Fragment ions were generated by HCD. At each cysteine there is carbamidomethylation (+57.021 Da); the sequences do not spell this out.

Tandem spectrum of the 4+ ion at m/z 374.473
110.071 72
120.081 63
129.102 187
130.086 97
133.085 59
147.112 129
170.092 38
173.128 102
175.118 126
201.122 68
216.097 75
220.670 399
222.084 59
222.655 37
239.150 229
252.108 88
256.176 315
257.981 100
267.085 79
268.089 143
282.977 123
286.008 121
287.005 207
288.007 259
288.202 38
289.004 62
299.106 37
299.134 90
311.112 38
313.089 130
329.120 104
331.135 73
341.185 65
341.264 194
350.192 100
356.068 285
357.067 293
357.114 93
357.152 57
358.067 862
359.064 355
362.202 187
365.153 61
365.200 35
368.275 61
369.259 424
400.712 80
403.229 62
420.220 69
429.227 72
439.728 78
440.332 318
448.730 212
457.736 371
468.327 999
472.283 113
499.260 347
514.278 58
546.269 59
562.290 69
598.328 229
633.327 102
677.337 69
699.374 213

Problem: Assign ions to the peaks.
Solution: 110.071 H immonium | 120.081 b2-NH3++ | 129.102 y1-H2O+ | 130.086 y1-NH3+ | 147.112 y1+ | 173.128 internal TV-CO | 201.122 internal TV | 216.097 internal NT | 239.150 b2-NH3+ | 252.108 internal HN | 256.176 b2+ | 341.185 y6-H2O++ | 341.264 a3+ | 350.192 y6++ | 362.202 y3+ | 369.259 b3+ | 400.712 y7++ | 420.220 y8-H2O++ | 429.227 y8++ | 440.332 a4+ | 448.730 y9-H2O++ | 457.736 y9++ | 468.327 b4+ | 499.260 y4+ | 514.278 y10++ | 598.328 y5+ | 699.374 y6+

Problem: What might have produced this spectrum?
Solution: VRIVLGGTTVHNTK - 99%

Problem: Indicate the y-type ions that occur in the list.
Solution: y1, y3, y4, y5, y6, y7, y8, y9 and y10.

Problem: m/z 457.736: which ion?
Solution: The ion y9++ accounts for m/z 457.736: the last 9 residues (GGTTVHNTK), charge 2+.

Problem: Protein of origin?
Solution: Vacuolar protein sorting-associated protein 45 (VPS45, Q9NRW7), residues 528 to 541.